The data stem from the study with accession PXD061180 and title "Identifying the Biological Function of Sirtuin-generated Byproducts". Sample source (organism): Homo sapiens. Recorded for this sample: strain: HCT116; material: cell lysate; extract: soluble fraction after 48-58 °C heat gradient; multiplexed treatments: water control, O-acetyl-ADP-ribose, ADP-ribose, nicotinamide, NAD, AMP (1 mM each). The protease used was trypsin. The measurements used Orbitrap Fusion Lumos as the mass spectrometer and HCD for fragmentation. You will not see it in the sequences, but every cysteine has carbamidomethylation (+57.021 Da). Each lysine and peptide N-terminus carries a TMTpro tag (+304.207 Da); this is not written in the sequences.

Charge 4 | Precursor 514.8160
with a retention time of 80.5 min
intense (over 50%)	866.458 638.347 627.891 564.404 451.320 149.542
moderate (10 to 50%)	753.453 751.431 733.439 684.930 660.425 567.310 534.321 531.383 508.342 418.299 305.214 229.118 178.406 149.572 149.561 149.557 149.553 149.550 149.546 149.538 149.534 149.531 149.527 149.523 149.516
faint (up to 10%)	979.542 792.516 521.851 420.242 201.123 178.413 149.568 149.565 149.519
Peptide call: ILELLRPDPNT[Dehydrated]GK
Probability correct: 90%
Mass error: +0.6 ppm; Bond coverage: 8 of 12; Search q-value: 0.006; Protein: Splicing factor 3B subunit 3 (SF3B3, Q15393); Position in protein: 37-49; Neutral mass: 2055.235 Da; Stretches of unproven order: L4-R6, P7-D8, P9-N10
Peak labels: 451.320 is y1 | 508.342 is y2 | 418.299 is b1 | 531.383 is b2 | 660.425 is b3 | 521.851 is b6++ | 627.891 is b8++ | 733.439 is b10++ | 305.214 is intact tag